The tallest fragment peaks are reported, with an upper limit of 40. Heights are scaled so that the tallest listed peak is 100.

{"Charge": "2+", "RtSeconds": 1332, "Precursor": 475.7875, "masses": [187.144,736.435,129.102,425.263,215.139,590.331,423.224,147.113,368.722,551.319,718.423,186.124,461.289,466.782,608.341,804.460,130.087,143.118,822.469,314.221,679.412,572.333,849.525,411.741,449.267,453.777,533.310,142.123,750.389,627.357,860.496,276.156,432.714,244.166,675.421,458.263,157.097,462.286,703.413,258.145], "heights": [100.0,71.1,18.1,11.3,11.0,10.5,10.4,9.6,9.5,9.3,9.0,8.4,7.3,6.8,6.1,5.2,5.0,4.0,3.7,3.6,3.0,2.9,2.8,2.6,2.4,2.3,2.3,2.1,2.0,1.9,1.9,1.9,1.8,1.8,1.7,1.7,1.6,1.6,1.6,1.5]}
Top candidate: TIGKKFEK
Probability correct: 0.99
Lower-ranked matches: none
Cleavages seen: 7 of 7
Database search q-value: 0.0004
From protein: X-ray repair cross-complementing protein 5 (XRCC5, P13010)
Taxon: Homo sapiens
Stretches of unproven order: none
Identified fragments:
129.102	y1-18
130.087	y1-17
147.113	y1
186.124	internal-GK
187.144	a2
215.139	b2
244.166	a3
258.145	y2-18
276.156	y2
314.221	internal-GKK
368.722	y6^2+
423.224	y3
425.263	y7^2+
461.289	internal-GKKF
466.782	precursor-18^2+
533.310	y4-18
551.319	y4
675.421	b6
679.412	y5
718.423	y6-18
736.435	y6
804.460	b7
849.525	y7

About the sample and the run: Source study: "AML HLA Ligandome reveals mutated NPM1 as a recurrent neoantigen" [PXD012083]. Organism(s): Homo sapiens. Recorded for this sample: clinical group: acute myeloid leukemia; extract: HLA-bound peptides (immunoprecipitation). Sample preparation did not include digestion with a protease. Fragmentation technique: HCD.